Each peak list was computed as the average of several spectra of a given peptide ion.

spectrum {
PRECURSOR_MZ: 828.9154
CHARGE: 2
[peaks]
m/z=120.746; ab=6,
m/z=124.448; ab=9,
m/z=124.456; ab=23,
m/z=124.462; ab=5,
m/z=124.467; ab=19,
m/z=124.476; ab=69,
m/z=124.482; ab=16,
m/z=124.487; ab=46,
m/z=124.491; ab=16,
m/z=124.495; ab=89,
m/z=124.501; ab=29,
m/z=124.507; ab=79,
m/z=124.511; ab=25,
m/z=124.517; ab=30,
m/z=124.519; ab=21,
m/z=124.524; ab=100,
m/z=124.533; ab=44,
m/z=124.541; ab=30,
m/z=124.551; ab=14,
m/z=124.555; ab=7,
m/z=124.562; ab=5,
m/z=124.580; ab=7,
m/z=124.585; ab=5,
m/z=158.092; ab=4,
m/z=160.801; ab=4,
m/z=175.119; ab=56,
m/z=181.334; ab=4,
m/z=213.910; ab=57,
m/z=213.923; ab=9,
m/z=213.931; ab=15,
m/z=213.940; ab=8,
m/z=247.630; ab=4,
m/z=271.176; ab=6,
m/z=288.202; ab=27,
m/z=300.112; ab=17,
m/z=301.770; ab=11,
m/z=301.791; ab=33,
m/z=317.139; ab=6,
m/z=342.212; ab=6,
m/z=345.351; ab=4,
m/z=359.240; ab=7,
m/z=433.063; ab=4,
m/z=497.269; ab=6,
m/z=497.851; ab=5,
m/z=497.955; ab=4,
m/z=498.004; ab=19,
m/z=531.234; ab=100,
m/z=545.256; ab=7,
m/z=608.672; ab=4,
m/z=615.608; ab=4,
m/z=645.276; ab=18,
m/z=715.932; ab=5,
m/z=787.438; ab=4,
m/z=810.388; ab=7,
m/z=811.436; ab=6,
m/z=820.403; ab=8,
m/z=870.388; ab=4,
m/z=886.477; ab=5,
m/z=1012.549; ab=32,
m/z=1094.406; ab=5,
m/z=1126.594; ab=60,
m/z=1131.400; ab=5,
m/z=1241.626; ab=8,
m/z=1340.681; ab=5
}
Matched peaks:
| m/z | ion |
|---|---|
| 175.119 | y1 +R |
| 288.202 | y2 +L |
| 359.240 | y3 +A |
| 787.438 | y7 |
| 1012.549 | y9 +PQ |
| 1126.594 | y10 +N |
| 1241.626 | y11 +D |
| 1340.681 | y12 +V |
| 317.139 | b2 +C[Carbamidomethyl]R |
| 531.234 | b4 +VD |
| 645.276 | b5 +N |
| 870.388 | b7 +PQ |
| 158.092 | y1-17 |
| 271.176 | y2-17 |
| 342.212 | y3-17 |
| 300.112 | b2-17 |
| 820.403 | prec-17^2 |
Peptide call: C[Carbamidomethyl]RVDNPQSNQVALR
Confidence: 99%
Mods: carbamidomethylation on C1 | Elemental formula: C66H113N25O23S | Protein: Ribosomal-protein-serine acetyltransferase (rimL, P13857) | Residues: 134-147

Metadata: Origin (species): Escherichia coli. The spectra were recorded with HCD fragmentation.